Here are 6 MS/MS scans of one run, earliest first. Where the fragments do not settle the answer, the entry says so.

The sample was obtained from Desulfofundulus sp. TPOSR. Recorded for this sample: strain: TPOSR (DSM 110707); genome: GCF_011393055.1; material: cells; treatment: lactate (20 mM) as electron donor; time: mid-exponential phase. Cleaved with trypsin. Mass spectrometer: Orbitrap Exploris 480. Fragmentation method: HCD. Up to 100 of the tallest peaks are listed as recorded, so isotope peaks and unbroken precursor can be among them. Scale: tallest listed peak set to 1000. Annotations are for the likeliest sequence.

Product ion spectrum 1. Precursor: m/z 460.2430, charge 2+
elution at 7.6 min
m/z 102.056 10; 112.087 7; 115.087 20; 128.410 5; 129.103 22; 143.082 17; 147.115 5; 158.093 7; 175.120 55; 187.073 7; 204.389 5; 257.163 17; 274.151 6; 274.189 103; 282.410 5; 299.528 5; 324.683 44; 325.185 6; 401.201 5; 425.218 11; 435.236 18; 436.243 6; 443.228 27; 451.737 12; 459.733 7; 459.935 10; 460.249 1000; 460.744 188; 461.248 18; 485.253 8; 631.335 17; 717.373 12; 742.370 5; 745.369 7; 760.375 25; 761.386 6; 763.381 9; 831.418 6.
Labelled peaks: none made
Proposed peptides: no peptide assigned

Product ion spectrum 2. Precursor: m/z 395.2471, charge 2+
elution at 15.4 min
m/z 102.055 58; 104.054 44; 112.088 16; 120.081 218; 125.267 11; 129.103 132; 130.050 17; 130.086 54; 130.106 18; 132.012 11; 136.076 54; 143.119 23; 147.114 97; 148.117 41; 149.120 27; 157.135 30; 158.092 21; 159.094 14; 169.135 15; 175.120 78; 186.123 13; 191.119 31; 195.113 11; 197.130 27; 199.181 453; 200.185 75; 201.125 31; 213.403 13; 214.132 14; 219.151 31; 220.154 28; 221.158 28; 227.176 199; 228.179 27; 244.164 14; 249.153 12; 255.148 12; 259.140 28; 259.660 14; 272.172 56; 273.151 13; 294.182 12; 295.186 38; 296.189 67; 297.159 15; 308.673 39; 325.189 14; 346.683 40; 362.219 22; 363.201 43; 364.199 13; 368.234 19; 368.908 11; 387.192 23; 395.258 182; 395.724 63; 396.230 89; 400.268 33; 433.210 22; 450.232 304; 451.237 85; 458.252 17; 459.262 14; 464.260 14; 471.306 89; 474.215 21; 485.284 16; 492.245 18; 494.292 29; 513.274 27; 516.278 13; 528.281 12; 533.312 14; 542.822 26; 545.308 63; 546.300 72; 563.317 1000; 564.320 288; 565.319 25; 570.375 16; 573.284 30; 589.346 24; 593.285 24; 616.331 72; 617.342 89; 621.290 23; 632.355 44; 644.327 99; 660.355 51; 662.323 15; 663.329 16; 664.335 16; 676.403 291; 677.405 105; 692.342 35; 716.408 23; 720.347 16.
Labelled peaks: none made
Proposed peptides: unassigned

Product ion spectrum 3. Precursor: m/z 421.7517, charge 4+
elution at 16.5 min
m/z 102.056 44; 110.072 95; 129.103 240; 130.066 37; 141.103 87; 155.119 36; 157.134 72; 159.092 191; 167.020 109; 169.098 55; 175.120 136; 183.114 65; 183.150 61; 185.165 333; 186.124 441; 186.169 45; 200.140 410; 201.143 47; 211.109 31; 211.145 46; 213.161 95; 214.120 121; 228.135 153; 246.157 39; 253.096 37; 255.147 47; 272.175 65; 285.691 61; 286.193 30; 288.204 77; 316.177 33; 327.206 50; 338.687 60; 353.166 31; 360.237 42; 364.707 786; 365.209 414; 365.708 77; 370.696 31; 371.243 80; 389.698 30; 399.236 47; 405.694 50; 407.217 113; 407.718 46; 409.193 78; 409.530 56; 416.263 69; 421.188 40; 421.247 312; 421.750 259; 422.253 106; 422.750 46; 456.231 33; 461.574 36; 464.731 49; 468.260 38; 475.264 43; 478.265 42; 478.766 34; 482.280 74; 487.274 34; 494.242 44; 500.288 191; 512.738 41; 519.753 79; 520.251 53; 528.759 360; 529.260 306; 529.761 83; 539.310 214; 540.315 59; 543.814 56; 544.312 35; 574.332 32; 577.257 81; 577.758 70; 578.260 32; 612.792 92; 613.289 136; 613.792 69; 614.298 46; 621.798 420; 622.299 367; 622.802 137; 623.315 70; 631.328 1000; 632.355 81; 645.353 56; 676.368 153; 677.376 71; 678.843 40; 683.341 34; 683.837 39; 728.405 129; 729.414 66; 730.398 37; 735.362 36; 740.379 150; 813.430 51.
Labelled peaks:
Imm-E 102.056
y1 175.120
y2 288.204
p 4+ 421.750
b4-NH3 468.260
y8-H2O 2+ 478.265
y8-H2O 2+ isotope 478.766
y8 2+ 487.274
y9 2+ 543.814
y9 2+ isotope 544.312
y5 645.353
Proposed peptides: {"KREAILEAKEEVLR": "65%"}
Further peaks fit a co-eluting peptide: VINIWGADHHGHVAR (4+, m/z 421.22): b2 213.161, y2 246.157, b3 327.206, y5 539.310, y6 676.368, y7 813.430

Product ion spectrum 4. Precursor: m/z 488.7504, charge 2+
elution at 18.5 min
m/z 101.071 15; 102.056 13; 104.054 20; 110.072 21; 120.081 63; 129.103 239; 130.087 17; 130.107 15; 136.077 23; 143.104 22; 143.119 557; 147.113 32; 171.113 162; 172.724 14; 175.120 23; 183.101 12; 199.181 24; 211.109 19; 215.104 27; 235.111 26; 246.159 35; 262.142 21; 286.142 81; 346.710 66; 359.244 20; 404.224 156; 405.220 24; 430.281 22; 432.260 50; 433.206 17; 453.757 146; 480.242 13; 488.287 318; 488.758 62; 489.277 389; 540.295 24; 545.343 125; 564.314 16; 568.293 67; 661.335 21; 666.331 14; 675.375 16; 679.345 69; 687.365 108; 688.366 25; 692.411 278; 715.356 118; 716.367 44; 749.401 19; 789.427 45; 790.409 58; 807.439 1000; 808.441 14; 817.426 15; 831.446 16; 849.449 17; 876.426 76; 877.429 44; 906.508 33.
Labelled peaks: none made
Proposed peptides: not identified
Several fragments fit a peptide of similar m/z: AVDFLREK (2+, m/z 489.28): y1 147.113, b2 171.113, b3 286.142, y3 432.260, b4 433.206, y4 545.343, y5 692.411, y6 807.439, y7 906.508

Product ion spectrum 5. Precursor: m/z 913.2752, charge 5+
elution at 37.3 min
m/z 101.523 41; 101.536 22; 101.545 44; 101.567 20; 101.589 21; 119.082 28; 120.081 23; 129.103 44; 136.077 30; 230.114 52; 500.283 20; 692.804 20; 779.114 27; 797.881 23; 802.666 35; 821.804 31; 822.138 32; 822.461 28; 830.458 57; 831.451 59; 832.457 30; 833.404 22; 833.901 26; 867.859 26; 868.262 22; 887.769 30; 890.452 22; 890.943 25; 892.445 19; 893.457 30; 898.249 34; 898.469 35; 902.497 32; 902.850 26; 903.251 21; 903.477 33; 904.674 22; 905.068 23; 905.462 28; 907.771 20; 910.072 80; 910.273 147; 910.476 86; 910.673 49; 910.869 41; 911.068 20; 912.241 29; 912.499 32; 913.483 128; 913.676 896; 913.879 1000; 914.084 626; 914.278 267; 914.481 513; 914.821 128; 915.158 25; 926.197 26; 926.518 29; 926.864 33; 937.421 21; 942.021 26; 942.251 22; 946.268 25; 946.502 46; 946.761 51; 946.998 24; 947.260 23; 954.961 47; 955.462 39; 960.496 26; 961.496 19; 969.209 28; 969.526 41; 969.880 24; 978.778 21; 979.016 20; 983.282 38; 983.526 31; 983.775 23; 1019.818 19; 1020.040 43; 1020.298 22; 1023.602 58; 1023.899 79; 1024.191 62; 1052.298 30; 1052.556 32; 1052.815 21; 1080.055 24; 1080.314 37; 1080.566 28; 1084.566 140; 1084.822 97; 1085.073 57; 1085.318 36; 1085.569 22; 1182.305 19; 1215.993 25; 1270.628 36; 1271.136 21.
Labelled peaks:
Imm-F 120.081
Imm-Y 136.077
b2 230.114
y8 2+ 500.283
y7 902.497
Proposed peptides: {"TQEEFFHTFNTLYEANKQIVISSDRPPKEIPTLEDRLR": "60%"}

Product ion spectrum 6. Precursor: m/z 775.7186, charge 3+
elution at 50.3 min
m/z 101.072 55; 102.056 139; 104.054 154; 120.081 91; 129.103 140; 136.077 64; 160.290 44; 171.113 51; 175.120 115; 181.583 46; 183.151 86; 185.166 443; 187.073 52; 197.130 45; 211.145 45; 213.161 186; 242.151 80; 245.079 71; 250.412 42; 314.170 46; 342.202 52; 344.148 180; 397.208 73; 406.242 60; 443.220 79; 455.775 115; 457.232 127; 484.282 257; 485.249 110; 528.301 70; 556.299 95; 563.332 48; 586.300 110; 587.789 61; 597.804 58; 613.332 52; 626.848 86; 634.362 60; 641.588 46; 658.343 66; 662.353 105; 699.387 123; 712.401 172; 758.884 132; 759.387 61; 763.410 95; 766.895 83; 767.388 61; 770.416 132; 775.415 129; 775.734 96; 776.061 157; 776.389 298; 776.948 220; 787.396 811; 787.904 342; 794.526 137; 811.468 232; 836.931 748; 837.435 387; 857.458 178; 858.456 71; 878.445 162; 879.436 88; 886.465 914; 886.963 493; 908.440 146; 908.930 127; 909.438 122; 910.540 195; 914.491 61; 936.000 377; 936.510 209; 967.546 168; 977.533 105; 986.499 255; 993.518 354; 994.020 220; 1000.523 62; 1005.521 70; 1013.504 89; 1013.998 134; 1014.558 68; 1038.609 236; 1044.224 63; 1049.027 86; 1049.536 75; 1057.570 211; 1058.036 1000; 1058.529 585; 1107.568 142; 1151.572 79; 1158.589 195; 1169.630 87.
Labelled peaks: none made
Proposed peptides: not identified